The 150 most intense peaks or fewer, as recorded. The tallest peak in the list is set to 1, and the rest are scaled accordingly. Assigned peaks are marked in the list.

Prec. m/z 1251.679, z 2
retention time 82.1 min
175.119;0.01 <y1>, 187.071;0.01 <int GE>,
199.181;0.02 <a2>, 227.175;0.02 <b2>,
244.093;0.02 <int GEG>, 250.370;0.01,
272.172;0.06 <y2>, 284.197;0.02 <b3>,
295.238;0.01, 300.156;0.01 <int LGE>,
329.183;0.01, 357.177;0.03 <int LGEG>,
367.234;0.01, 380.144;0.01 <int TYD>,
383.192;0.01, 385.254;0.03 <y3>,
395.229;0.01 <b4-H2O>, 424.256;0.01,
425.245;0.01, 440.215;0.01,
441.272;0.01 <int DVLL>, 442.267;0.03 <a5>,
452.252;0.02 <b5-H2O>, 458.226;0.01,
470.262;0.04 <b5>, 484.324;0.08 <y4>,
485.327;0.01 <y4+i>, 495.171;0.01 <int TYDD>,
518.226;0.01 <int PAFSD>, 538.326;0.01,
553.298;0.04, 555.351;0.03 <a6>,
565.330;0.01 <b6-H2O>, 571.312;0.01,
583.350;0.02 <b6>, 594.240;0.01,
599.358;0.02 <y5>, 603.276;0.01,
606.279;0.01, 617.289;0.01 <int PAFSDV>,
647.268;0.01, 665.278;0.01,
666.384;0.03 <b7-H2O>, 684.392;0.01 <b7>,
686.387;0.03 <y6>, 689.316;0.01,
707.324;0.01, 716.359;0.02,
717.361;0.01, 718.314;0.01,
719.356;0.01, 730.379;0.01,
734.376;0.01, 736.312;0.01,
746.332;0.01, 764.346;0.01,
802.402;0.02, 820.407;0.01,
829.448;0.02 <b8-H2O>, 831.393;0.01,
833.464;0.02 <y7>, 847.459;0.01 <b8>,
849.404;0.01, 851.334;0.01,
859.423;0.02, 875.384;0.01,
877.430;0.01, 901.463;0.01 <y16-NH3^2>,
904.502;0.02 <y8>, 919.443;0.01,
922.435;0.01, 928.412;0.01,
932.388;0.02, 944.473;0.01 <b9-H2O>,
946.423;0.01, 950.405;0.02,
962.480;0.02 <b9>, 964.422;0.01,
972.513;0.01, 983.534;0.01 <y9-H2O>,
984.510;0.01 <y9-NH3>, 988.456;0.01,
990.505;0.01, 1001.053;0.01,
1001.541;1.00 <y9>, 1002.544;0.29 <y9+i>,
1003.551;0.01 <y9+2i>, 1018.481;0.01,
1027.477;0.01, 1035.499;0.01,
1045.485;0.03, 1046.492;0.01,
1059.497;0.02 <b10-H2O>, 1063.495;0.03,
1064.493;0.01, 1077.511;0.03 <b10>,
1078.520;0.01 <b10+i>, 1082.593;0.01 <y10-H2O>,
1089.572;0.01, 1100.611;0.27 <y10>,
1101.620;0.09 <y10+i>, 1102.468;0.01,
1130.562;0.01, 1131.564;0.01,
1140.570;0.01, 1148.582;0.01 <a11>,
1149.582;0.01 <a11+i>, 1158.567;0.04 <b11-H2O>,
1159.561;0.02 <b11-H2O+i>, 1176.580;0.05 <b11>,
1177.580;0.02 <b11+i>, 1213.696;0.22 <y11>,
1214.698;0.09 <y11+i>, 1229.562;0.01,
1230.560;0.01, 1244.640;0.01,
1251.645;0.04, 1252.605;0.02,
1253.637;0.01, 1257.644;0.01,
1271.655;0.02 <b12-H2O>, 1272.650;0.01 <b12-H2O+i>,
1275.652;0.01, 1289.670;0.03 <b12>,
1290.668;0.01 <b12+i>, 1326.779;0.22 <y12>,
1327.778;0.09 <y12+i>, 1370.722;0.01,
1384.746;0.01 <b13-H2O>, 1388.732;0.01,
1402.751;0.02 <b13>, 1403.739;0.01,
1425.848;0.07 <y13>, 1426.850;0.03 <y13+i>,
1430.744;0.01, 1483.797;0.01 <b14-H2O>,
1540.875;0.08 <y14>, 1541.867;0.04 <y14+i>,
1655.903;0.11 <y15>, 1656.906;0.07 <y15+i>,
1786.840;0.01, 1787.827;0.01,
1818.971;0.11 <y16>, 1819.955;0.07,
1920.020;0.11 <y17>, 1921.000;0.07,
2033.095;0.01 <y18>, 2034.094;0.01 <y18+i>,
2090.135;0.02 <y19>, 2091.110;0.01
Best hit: ILGEGLTYDDVLLVPAFSDVLPR (prob. 99%)
Theoretical neutral mass: 2501.3417 Da
Cleavages seen: 21 of 22
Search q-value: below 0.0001
Measured neutral mass: 2501.343 Da
Residues whose order the peaks leave open: none

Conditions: The material is from Maribacter sp. MAR_2009_72. Experimental condition: strain: MAR_2009_72 (DSM 29384); material: cells; medium: HaHa_100V with 0.3 g/L casamino acids; treatment: galactose; dose: 2 g/L; time: harvest at OD600 0.25. Peptides were generated by digestion with trypsin. Fragmentation: HCD; instrument: Q Exactive HF.